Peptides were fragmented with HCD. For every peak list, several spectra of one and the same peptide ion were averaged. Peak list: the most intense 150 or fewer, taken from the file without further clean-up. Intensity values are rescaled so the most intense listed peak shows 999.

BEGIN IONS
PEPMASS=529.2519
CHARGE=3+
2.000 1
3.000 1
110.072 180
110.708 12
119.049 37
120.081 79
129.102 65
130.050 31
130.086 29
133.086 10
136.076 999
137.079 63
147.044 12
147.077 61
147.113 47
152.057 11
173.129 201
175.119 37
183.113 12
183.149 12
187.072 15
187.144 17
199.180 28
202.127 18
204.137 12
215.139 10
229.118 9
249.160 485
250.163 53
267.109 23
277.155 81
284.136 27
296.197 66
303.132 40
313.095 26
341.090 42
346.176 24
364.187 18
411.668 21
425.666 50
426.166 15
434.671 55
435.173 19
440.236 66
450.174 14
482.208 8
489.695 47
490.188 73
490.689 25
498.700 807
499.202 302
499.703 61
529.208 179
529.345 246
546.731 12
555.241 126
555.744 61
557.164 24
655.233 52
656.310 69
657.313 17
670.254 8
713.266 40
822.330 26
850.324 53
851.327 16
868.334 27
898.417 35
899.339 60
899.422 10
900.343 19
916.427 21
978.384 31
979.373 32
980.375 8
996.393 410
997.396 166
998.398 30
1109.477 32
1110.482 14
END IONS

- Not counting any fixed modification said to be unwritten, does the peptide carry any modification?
  Yes, the following: phosphorylation on Y7.

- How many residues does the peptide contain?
  The peptide has 12 residues.

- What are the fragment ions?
  - 147.077: y1
- 284.136: y2
- 440.236: y3
- 656.310: y5
- 899.339: y6
- 450.174: y6^2+
- 996.393: y7
- 498.700: y7^2+
- 1109.477: y8
- 555.241: y8^2+
- 277.155: b2
- 364.187: b3
- 130.050: y1-17
- 267.109: y2-17
- 978.384: y7-18
- 979.373: y7-17
- 489.695: y7-18^2+
- 490.188: y7-17^2+
- 546.731: y8-17^2+
- 346.176: b3-18
- 249.160: a2
- 313.095: PY[Phospho]-28 internal
- 341.090: PY[Phospho] internal
- 557.164: PY[Phospho]TD internal
- 713.266: PY[Phospho]TDR internal
- 850.324: PY[Phospho]TDRH internal
- 110.072: immonium H
- 136.076: immonium Y
- 137.079: immonium Y isotope
- 250.163: a2 isotope
- 490.689: y7-17^2+ isotope
- 499.202: y7^2+ isotope
- 499.703: y7^2+ 2nd isotope
- 555.744: y8^2+ isotope
- 657.313: y5 isotope
- 851.327: PY[Phospho]TDRH internal isotope
- 900.343: y6 isotope
- 980.375: y7-17 isotope
- 997.396: y7 isotope
- 998.398: y7 2nd isotope
- 1110.482: y8 isotope

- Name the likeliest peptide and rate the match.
  YLSLLPY[Phospho]TDRHQ
Match confidence: almost certain

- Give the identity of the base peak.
  Peak at m/z 136.076, assigned immonium Y: the immonium ion of tyrosine.

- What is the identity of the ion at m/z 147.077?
  The signal at m/z 147.077 corresponds to y1, namely the last residue (Q), charge 1+.

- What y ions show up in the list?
  y1, y2, y3, y5, y6, y7 and y8.

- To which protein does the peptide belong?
  Small ribosomal subunit protein bS18 (rpsR, P0A7T7), residues 64 to 75.